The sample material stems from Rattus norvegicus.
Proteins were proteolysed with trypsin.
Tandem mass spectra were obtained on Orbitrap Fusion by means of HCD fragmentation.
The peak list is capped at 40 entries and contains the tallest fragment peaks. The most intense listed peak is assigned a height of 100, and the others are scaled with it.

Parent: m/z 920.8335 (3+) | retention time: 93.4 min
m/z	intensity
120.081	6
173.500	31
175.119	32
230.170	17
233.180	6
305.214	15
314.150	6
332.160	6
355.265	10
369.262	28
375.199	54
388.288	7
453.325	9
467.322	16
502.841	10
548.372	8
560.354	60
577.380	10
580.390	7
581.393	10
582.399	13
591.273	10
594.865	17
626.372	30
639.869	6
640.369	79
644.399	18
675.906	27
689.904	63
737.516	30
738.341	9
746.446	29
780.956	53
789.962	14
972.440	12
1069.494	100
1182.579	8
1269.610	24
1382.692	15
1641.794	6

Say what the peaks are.
175.119 -> y1, 375.199 -> y3, 591.273 -> y5, 738.341 -> y6, 972.440 -> y8, 1069.494 -> y9, 1182.579 -> y10, 1269.610 -> y11, 1382.692 -> y12, 1641.794 -> y14, 737.516 -> b1, 369.262 -> b1++, 467.322 -> b3++, 502.841 -> b4++, 560.354 -> b5++, 640.369 -> b6++, 689.904 -> b7++, 746.446 -> b8++, 789.962 -> b9++, 780.956 -> b9-H2O++, 314.150 -> internal PSF-H2O, 332.160 -> internal PSF, 120.081 -> imm F, 305.214 -> whole tag

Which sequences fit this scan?
1) (tmtpro)-K(tmtpro)PVADC(cam)VISIPSFFTDAER - 99%

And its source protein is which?
Heat shock 70 kDa protein 4L (Hspa4l, F7F2F3), residues 314 to 332.